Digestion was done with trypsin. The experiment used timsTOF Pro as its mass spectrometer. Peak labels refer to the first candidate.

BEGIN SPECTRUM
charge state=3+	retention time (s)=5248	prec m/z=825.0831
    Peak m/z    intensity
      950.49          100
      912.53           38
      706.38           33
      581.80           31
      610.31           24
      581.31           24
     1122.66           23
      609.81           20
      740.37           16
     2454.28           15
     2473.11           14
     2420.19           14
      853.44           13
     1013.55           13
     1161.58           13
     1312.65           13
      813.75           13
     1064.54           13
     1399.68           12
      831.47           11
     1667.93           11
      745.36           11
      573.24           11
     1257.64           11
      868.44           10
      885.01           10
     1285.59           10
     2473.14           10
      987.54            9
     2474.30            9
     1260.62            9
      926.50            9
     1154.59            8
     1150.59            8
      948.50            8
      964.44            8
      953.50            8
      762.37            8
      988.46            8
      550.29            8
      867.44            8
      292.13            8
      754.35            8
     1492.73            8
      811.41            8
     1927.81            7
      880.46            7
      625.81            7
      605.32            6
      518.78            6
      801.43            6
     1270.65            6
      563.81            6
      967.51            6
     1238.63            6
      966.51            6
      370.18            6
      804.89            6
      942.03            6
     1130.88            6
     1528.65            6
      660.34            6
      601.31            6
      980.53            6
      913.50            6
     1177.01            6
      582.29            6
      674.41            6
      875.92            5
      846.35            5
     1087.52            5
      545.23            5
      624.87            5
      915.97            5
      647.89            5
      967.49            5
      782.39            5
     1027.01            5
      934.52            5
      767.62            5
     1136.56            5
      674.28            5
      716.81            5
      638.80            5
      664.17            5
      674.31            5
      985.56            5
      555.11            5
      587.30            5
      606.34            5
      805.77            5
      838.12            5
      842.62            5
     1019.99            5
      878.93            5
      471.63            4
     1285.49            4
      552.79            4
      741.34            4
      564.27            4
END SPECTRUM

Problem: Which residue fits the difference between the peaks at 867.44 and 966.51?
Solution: The separation is 99.07, consistent with valine (V) at residue mass 99.07.

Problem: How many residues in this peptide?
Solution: 22 amino acid residues.

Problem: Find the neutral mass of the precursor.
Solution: By the relation M = (m/z − 1.00728) × 3, M is 2472.227 Da.

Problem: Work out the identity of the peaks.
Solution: y10++ (581.31), y5 (605.32), y11++ (609.81), y11++ 13C (610.31), y12++ (660.34), y6 (706.38), y14-H2O++ (745.36), b6 (754.35), b14++ (762.37), y7 (853.44), b7 (867.44), b16-NH3++ (875.92), b8-H2O (948.50), y8 (950.49), b8 (966.51), b8 13C (967.51), y9 (1064.54), b10-H2O (1136.56), b10 (1154.59), y10 (1161.58), b12 (1312.65)

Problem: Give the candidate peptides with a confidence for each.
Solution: EYQPHVIVSTTGPNPFTTLTDR - 0.99